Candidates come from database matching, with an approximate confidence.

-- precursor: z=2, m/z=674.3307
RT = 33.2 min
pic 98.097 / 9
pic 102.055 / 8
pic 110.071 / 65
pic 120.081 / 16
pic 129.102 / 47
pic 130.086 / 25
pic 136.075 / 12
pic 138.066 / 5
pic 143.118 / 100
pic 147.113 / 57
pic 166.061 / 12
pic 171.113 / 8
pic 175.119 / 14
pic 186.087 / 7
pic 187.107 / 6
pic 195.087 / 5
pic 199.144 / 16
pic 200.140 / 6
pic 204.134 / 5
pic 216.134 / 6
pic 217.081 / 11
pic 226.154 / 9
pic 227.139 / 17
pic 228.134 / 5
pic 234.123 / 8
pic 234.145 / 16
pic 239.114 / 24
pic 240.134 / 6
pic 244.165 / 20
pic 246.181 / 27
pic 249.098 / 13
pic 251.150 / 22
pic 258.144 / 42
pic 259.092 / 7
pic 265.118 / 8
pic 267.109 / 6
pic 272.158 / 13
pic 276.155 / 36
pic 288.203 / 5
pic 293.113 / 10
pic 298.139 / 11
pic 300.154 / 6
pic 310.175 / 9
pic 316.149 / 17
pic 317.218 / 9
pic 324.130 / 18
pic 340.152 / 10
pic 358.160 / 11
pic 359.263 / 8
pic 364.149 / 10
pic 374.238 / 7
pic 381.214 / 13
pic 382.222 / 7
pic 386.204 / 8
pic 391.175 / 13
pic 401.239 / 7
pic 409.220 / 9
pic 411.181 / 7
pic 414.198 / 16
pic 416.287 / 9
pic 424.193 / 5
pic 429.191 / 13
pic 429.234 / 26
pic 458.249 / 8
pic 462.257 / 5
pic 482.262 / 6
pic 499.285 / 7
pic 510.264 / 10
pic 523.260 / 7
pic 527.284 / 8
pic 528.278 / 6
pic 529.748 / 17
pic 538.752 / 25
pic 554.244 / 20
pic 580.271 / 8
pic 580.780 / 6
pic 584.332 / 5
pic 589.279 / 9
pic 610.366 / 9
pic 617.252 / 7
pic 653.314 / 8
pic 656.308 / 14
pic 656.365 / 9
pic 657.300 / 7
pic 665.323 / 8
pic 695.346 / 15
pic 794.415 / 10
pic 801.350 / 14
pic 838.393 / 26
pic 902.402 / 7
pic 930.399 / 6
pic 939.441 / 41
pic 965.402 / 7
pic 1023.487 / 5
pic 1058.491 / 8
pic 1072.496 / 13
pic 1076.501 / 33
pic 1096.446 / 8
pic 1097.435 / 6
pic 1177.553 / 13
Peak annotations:
y1 +K: 147.113
y2 +E: 276.155
y4 +YD: 554.244
y5 +V: 653.314
y7 +GQ: 838.393
y8 +T: 939.441
y9 +H: 1076.501
y9(2+): 538.752
y10 +T: 1177.553
y10(2+): 589.279
b1 +[Carbamidomethyl]-I: 171.113
b2 +T: 272.158
b3 +H: 409.220
b4 +T: 510.264
b6 +GQ: 695.346
b7 +V: 794.415
b9 +YD: 1072.496
y1-H2O: 129.102
y1-NH3: 130.086
y2-H2O: 258.144
y9-H2O: 1058.491
y9-H2O(2+): 529.748
y10-H2O(2+): 580.271
a1: 143.118
a2: 244.165
precursor-H2O(2+): 665.323
internal GQ: 186.087
internal QV-CO: 200.140
internal QV: 228.134
internal TH: 239.114
internal TGQV: 386.204
internal HTGQ: 424.193
immonium E: 102.055
immonium H: 110.071
immonium Y: 136.075
Interpretation: [Carbamidomethyl]-ITHTGQVYDEK (probable, 90%)
PTMs: carbamidomethylation on the N-terminus
Matched intensity: 54%
Protein's organism: Mus musculus
Measured neutral mass: 1346.647 Da

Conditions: This sample is of Mus musculus origin. Digestion enzyme: trypsin. Spectra from Q Exactive Plus, fragmentation method HCD.